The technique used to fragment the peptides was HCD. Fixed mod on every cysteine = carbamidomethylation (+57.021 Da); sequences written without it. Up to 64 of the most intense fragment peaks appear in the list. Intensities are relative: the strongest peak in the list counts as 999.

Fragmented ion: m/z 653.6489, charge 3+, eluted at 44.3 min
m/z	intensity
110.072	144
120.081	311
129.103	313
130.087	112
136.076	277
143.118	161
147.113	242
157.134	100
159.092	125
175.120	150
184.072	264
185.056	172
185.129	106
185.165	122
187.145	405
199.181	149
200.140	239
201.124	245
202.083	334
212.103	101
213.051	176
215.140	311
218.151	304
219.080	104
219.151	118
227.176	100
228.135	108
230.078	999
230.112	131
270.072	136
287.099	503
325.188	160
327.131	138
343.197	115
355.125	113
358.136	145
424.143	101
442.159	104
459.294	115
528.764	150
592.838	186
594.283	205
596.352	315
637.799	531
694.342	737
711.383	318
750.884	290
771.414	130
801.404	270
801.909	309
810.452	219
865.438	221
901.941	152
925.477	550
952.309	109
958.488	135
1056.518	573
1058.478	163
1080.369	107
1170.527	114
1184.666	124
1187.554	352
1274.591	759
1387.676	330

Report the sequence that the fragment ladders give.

Precursor m/z = 653.6489, charge = 3+, neutral mass = 1957.925 Da.

y ions in order from the C-terminus, measured from water plus a proton (19.018):
y1 147.113: +128.095 = K
y2 218.151: +71.038 = A
y4 459.294: +241.143 = a gap, perhaps L/I + Q
y5 596.352: +137.058 = H
y6 711.383: +115.031 = D
y7 810.452: +99.069 = V
y8 925.477: +115.025 = D
y9 1056.518: +131.041 = M
y10 1187.554: +131.036 = M
y11 1274.591: +87.037 = S
y12 1387.676: +113.085 = L/I
Mass difference, last y ion to MH+: 571.26 = a stretch of undetermined residues

The b-ion series, read from the N-terminus, with a start of 1.007 (one proton):
b2 230.078: +229.071 = a gap, perhaps D + N
b3 287.099: +57.021 = G
b4 358.136: +71.037 = A

Joining the ladders at b 358.136 and y 1387.676: 214.13 = a gap, perhaps L/I + T

Result: [gap 229.071]GA[gap 214.13]LSMMDVDH[gap 241.143]AK, incomplete where a mass is shown. Leu and Ile weigh the same, so both are written L.

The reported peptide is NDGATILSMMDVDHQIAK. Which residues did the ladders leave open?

229.071 = ND (calculated 229.070)
214.13 = TI (calculated 214.132)
241.143 = QI (calculated 241.143)
Whole peptide: calculated 1957.924 Da, measured 1957.925.

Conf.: 0.99
Fragment matches:
imm H	110.072
y(1)-H2O	129.103
y(1)-NH3	130.087
y(1)	147.113
internal-IA-CO	157.134
internal-IA	185.129
internal-TI-CO	187.145
internal-IL-CO	199.181
y(2)-H2O	200.140
y(2)-NH3	201.124
a(2)	202.083
b(2)-NH3	213.051
internal-TI	215.140
y(2)	218.151
internal-SM	219.080
internal-IL	227.176
b(2)	230.078
b(3)-NH3	270.072
b(3)	287.099
internal-GATI	343.197
b(4)	358.136
b(5)-NH3	442.159
y(4)	459.294
y(9)^2	528.764
y(10)^2	594.283
y(5)	596.352
y(11)^2	637.799
y(12)^2	694.342
y(6)	711.383
y(13)^2	750.884
y(14)^2	801.404
y(14)^2 iso1	801.909
y(7)	810.452
y(16)^2	865.438
y(8)	925.477
y(9)	1056.518
y(10)-NH3	1170.527
y(10)	1187.554
y(11)	1274.591
y(12)	1387.676